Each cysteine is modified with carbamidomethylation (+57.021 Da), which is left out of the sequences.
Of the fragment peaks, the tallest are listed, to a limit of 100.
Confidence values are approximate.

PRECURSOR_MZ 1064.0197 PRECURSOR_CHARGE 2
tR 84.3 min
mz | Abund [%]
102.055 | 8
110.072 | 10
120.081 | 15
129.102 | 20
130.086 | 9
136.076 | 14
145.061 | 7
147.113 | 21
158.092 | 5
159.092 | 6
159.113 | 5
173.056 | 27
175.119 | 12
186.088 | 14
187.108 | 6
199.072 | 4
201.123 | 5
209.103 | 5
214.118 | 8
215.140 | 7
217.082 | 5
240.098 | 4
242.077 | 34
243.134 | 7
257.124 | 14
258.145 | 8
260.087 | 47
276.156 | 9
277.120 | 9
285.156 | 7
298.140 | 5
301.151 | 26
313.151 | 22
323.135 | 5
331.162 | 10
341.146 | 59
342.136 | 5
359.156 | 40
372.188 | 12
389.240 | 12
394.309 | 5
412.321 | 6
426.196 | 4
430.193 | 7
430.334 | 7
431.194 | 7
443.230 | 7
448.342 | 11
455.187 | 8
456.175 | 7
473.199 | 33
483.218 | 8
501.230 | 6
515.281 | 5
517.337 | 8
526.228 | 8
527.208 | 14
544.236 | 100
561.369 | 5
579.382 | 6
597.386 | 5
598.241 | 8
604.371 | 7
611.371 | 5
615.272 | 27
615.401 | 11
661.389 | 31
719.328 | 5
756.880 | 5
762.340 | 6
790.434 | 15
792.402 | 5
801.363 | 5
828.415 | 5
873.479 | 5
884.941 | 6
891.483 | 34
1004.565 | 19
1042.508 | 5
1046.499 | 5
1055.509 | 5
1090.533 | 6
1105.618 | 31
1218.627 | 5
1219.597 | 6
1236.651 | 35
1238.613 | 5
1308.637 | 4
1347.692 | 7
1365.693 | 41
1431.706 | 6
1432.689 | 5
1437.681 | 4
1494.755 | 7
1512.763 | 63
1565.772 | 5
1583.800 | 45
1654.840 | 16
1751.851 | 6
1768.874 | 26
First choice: [+43.0058]-ESVNAAFEMTLTEGSKLEK
Confidence: 0.99
Chemical formula: C90H147N23O34S
Theoretical neutral mass: 2126.0202 Da
Matched intensity: 79%
Bond coverage: 18 of 18
Protein match: Enoyl-CoA hydratase, mitochondrial (ECHS1, P30084)
Protein positions: 242-260
Order not fixed by the main ion series: none
Peak identities:
| m/z | ion |
|---|---|
| 147.113 | y1 |
| 276.156 | y2 |
| 389.240 | y3 |
| 517.337 | y4 |
| 604.371 | y5 |
| 661.389 | y6 |
| 790.434 | y7 |
| 891.483 | y8 |
| 1004.565 | y9 |
| 1105.618 | y10 |
| 1236.651 | y11 |
| 1365.693 | y12 |
| 1512.763 | y13 |
| 756.880 | y13 2+ |
| 1583.800 | y14 |
| 792.402 | y14 2+ |
| 1654.840 | y15 |
| 1768.874 | y16 |
| 884.941 | y16 2+ |
| 173.056 | b1 |
| 260.087 | b2 |
| 359.156 | b3 |
| 473.199 | b4 |
| 544.236 | b5 |
| 615.272 | b6 |
| 762.340 | b7 |
| 129.102 | y1-H2O |
| 130.086 | y1-NH3 |
| 258.145 | y2-H2O |
| 1347.692 | y12-H2O |
| 1494.755 | y13-H2O |
| 1565.772 | y14-H2O |
| 1751.851 | y16-NH3 |
| 242.077 | b2-H2O |
| 341.146 | b3-H2O |
| 455.187 | b4-H2O |
| 456.175 | b4-NH3 |
| 526.228 | b5-H2O |
| 527.208 | b5-NH3 |
| 598.241 | b6-NH3 |
| 145.061 | a1 |
| 331.162 | a3 |
| 1055.509 | precursor-NH3 2+ |
| 158.092 | int(NA-CO) |
| 159.113 | int(SV-CO) |
| 186.088 | int(NA) |
| 187.108 | int(SV) |
| 214.118 | int(VN) |
| 215.140 | int(TL) |
| 243.134 | int(LE) |
| 257.124 | int(NAA) |
| 277.120 | int(FE) |
| 285.156 | int(VNA) |
| 301.151 | int(SVN) |
| 372.188 | int(SVNA) |
| 102.055 | immonium E |
| 120.081 | immonium F |

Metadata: This one is from Homo sapiens. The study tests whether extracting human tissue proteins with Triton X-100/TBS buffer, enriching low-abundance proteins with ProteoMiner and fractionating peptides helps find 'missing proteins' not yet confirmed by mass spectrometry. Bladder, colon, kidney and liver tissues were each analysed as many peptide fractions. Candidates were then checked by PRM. Recorded for this sample: material: liver tissue; method: LC-MS/MS, Q Exactive HF. The protease here was trypsin. For these spectra the fragmentation method was HCD.